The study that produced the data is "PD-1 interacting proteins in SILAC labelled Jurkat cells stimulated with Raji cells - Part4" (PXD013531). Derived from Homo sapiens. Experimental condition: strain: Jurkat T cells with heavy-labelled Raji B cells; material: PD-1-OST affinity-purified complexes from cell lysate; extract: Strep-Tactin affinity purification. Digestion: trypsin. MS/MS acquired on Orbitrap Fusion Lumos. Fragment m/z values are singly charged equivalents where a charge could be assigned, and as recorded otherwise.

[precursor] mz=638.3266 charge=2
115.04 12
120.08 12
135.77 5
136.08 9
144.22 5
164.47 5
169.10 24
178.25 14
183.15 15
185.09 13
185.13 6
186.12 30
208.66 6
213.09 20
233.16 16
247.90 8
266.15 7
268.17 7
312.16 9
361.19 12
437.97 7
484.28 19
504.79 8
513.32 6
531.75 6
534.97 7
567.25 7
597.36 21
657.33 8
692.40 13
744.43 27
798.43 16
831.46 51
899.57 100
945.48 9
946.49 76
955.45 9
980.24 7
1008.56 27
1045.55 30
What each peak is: 185.13 y1 +R[+10.0083] | 484.28 y4 +DLA | 597.36 y5 +L | 744.43 y6 +F | 831.46 y7 +S | 946.49 y8 +D | 1045.55 y9 +V | 213.09 b2-18 | 312.16 b3-18 | 120.08 immonium F
Potential peptides: {"ETVDSFLDLAR[+10.0083]": "99%"}
Theoretical neutral mass: 1274.6382 Da
Mass error: +0.3 ppm
Bond coverage: 7 of 10
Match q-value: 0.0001
Protein's organism: Homo sapiens